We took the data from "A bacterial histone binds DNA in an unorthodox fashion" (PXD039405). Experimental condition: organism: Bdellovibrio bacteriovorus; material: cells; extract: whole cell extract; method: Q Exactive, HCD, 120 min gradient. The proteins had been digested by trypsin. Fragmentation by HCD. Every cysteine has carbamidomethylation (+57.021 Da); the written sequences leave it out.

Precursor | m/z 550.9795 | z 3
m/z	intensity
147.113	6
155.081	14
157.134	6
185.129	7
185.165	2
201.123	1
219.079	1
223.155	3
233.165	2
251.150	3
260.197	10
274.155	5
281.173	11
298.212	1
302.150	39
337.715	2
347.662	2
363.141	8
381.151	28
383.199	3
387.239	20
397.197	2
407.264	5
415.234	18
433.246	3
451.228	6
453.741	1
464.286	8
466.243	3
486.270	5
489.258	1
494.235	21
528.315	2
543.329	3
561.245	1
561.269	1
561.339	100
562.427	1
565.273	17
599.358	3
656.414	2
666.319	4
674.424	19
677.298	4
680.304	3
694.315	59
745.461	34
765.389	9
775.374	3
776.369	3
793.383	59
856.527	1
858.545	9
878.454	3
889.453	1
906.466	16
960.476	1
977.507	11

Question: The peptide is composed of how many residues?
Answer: 15 amino acid residues.

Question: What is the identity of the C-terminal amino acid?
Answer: K, lysine.

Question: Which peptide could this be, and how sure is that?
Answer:
* NEHIAEVLALPGFIK: confident, 99%

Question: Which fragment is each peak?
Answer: 147.113 [y1], 260.197 [y2], 407.264 [y3], 464.286 [y4], 561.339 [y5], 281.173 [y5(2+)], 674.424 [y6], 337.715 [y6(2+)], 745.461 [y7], 858.545 [y8], 381.151 [b3], 494.235 [b4], 565.273 [b5], 694.315 [b6], 347.662 [b6(2+)], 793.383 [b7], 397.197 [b7(2+)], 906.466 [b8], 453.741 [b8(2+)], 977.507 [b9], 489.258 [b9(2+)], 363.141 [b3-H2O], 775.374 [b7-H2O], 960.476 [b9-NH3], 466.243 [a4], 666.319 [a6], 765.389 [a7], 155.081 [internal PG], 157.134 [internal IA-CO], 185.129 [internal IA], 223.155 [internal HI-CO], 251.150 [internal HI], 298.212 [internal LAL], 302.150 [internal PGF], 415.234 [internal LPGF], 451.228 [internal EHIA]

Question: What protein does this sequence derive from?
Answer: DUF4286 domain-containing protein (B9G79_14960, A0A1Z3NBB7, Bdellovibrio bacteriovorus), residues 24 to 38.